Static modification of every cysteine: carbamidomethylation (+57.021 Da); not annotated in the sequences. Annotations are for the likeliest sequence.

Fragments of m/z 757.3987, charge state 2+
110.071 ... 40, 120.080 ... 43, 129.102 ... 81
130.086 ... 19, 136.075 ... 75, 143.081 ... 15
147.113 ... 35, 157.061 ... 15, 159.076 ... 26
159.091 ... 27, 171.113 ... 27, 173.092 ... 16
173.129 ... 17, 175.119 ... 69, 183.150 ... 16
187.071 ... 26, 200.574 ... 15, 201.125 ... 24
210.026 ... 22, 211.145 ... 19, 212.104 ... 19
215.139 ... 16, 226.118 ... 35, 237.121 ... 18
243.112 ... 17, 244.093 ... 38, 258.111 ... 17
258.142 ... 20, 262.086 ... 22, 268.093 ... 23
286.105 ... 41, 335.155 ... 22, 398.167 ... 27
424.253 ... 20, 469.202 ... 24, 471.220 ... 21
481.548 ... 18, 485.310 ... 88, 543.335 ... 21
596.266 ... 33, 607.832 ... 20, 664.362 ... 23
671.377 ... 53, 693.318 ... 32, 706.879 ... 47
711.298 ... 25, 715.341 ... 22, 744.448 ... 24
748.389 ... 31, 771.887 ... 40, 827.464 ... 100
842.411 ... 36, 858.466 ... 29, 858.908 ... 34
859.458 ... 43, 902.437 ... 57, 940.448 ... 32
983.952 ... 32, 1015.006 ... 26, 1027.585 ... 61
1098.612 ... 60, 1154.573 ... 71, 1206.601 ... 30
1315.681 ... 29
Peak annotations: 147.113 y1; 485.310 y4; 671.377 y6; 827.464 y8; 1027.585 y10; 1098.612 y11; 244.093 b3; 129.102 y1-H2O; 130.086 y1-NH3; 398.167 b5-H2O; 469.202 b6-H2O; 748.389 precursor-H2O 2+; 258.111 internal ADA
Potential peptides:
1. GADATASLGVGEPQLK, 90%
Modified residues: none | Theoretical neutral mass: 1512.7784 Da | Matched intensity: 30% | Cleavages seen: 7 of 15 | Protein: protein-serine/threonine phosphatase (TGME49_310760, S8GCN4) | Position in protein: 7-22 | Organism: Toxoplasma gondii | Residues the ladder does not order: G1-D3, A4-T5, S7-L8, G9-V10, G11-E12, P13-L15

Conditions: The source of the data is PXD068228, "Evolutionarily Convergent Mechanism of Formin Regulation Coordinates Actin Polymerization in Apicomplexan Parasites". The biological source of the sample is Toxoplasma gondii ME49. The sample: strain: ME49; extract: in-gel tryptic digest. The protein sample was treated with trypsin for digestion. Mass spectrometer: Orbitrap Eclipse.